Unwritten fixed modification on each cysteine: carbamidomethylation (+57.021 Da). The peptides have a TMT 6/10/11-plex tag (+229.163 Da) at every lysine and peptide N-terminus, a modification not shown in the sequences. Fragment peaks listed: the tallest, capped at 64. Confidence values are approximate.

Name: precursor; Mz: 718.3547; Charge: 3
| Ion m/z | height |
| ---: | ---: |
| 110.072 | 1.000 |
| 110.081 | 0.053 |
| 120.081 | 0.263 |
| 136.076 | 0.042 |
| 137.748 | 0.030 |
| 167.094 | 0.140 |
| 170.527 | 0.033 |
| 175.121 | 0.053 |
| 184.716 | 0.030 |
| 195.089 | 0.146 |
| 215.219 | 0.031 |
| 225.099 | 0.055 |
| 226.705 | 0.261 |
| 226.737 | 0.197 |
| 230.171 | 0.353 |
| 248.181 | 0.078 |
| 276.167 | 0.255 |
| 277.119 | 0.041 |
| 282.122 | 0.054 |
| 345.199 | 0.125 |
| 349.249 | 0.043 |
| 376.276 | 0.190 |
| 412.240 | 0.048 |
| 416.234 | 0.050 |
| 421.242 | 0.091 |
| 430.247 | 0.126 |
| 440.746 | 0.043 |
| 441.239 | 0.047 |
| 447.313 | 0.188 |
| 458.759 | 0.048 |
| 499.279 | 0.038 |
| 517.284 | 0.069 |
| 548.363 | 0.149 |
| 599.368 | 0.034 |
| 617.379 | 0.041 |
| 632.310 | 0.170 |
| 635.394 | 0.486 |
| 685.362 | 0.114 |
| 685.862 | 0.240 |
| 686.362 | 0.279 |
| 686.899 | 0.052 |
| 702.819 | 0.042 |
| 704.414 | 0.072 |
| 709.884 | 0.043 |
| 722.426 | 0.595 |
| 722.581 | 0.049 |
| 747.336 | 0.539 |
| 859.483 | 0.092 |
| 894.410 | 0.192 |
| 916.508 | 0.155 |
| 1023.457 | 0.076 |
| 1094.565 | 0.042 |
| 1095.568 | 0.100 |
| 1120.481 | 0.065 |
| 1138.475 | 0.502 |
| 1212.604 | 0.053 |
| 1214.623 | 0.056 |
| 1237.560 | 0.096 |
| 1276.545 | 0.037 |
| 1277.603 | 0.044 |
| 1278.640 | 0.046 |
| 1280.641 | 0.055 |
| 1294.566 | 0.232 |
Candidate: DATDDFEDVGHSSTAK (confidence 99%)
Molecular formula: C85[13C]8H143N21[15N]2O35; Precursor error: +4.5 ppm; Intensity explained: 72%; Cleavages seen: 15 of 15; Organism: Arabidopsis thaliana; Residues whose order the peaks leave open: none
Identified fragments: y1 +K (376.28), y2 +A (447.31), y3 +T (548.36), y4 +S (635.39), y5 +S (722.43), y6 +H (859.48), y6(2+) (430.25), y7 +G (916.51), y7(2+) (458.76), b1 +D (345.20), b2 +A (416.23), b3 +T (517.28), b4 +D (632.31), b5 +D (747.34), b6 +F (894.41), b7 +E (1023.46), b8 +D (1138.48), b9 +V (1237.56), b10 +G (1294.57), y4-H2O (617.38), y5-H2O (704.41), y6-H2O(2+) (421.24), b3-H2O (499.28), b10-H2O (1276.55), int(GH-CO) (167.09), int(GH) (195.09), int(HS) (225.10), int(FE) (277.12), int(GHS) (282.12), imm H (110.07), imm F (120.08), intact tag (230.17)

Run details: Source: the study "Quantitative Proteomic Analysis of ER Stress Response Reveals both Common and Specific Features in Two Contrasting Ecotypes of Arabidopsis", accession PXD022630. Species sampled: Arabidopsis thaliana. The sample: material: whole seedlings. Protein digestion was performed with trypsin. Spectra from Q Exactive, fragmentation method HCD.